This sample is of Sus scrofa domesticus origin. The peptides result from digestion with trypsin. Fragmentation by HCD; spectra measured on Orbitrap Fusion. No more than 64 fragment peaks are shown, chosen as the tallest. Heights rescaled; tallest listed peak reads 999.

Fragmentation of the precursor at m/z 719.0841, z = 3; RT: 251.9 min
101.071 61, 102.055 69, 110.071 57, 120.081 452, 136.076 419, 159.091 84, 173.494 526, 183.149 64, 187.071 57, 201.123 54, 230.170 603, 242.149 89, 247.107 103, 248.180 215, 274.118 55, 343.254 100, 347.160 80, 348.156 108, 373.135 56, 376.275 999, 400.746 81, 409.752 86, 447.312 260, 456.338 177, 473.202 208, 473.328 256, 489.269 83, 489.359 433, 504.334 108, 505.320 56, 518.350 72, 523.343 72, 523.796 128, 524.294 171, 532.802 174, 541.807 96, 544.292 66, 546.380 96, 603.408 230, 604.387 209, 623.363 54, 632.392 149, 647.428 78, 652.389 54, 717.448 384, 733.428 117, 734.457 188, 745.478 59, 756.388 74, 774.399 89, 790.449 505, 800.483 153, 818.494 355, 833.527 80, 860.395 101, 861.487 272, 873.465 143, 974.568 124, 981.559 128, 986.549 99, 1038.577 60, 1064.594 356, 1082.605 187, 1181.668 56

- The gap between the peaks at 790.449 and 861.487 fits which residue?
  The interval measures 71.038 and matches alanine (A), residue mass 71.037.

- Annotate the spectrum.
  376.275	y1
489.359	y2
604.387	y3
733.428	y4
790.449	y5
861.487	y6
974.568	y7
343.254	b1
456.338	b2
603.408	b3
717.448	b4
818.494	b5
981.559	b6
1082.605	b7
1181.668	b8
800.483	b5-H2O
1064.594	b7-H2O
187.071	internal GE
201.123	internal TV
242.149	internal LAG
373.135	internal AGED
102.055	E immonium
120.081	F immonium
136.076	Y immonium
230.170	whole tag

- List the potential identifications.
  1. [TMT6plex]-LLFNTYTVLAGEDLK[TMT6plex] (0.99)

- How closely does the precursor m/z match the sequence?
  A theoretical m/z of 719.0853 puts the error at -1.7 ppm.

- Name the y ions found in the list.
  y1, y2, y3, y4, y5, y6 and y7.

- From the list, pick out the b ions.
  b1, b2, b3, b4, b5, b6, b7 and b8.

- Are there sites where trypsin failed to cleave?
  None were missed.